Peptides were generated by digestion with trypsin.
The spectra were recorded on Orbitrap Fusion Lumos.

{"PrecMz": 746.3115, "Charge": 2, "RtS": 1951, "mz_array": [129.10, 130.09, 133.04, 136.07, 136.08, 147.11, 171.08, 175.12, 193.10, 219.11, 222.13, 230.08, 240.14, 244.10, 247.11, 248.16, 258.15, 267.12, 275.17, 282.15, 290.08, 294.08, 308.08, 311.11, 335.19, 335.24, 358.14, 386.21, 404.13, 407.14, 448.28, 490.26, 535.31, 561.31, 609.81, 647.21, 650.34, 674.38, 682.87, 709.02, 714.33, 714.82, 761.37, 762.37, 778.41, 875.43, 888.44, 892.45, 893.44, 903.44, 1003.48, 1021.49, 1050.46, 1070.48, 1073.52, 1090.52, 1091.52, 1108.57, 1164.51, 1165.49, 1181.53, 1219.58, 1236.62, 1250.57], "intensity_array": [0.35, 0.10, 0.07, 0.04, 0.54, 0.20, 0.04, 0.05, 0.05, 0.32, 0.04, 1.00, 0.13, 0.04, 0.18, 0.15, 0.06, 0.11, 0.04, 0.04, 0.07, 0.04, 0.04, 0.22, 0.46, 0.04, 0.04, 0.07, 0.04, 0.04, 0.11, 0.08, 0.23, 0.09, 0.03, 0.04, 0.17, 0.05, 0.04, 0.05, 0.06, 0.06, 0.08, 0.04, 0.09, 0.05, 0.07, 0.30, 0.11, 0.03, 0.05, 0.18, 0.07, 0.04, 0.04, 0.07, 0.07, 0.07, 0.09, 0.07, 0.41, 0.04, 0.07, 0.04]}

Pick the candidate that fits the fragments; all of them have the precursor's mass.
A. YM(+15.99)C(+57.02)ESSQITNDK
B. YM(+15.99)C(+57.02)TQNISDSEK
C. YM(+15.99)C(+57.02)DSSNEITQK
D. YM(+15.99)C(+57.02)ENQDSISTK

D, which is YM(+15.99)C(+57.02)ENQDSISTK.

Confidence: firm, 99%
Fragment assignments: 129.10 = y1-H2O, 130.09 = y1-NH3, 133.04 = immonium C(cam), 136.08 = immonium Y, 147.11 = y1, 244.10 = internal EN, 247.11 = b2-CH4SO, 248.16 = y2, 290.08 = internal C(+57.02)E, 308.08 = internal M(+15.99)C(+57.02), 311.11 = b2, 335.19 = y3, 358.14 = internal NQD, 404.13 = internal C(+57.02)EN, 448.28 = y4, 535.31 = y5, 650.34 = y6, 761.37 = y7-NH3, 778.41 = y7, 875.43 = y8-NH3, 892.45 = y8, 1003.48 = y9-H2O, 1021.49 = y9, 1164.51 = y10-NH3, 1181.53 = y10